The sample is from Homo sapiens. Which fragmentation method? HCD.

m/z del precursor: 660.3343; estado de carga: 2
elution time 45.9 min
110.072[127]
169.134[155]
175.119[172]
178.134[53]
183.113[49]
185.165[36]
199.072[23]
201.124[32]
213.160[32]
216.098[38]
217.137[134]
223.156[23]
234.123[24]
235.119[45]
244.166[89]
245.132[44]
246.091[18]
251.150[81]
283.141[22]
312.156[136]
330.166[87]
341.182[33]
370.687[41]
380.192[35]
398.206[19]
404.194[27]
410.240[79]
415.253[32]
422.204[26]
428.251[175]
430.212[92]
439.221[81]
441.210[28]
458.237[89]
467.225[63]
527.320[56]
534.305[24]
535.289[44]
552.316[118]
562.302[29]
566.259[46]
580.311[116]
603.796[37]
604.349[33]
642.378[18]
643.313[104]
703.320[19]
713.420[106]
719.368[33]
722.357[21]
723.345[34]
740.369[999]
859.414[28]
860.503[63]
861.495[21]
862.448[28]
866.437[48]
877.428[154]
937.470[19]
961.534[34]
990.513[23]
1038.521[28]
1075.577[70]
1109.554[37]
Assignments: y1 175.119, y4 458.237, y6 643.313, y7 740.369, y7++ 370.687, y8 877.428, y8++ 439.221, y9 990.513, y11++ 603.796, b2 201.124, b3 330.166, b5 580.311, b8 862.448, y4-NH3 441.210, y7-H2O 722.357, y7-NH3 723.345, y8-H2O 859.414, y8-H2O++ 430.212, b2-H2O 183.113, b3-H2O 312.156, b5-H2O 562.302, a5 552.316, internal IH-CO 223.156, internal HP 235.119, internal IH 251.150, internal PGQ 283.141, internal EIH 380.192, internal SEIH 467.225, internal PGQPAD 566.259, imm. H 110.072
Sequences that fit:
1. ISEIHPGQPADR, strong
Mods: none; Calculated monoisotopic mass: 1318.6630 Da; Error: -6.8 ppm; Intensity explained: 63%; Measured neutral mass: 1318.654 Da; Order taken from the database: G7-Q8, P9-D11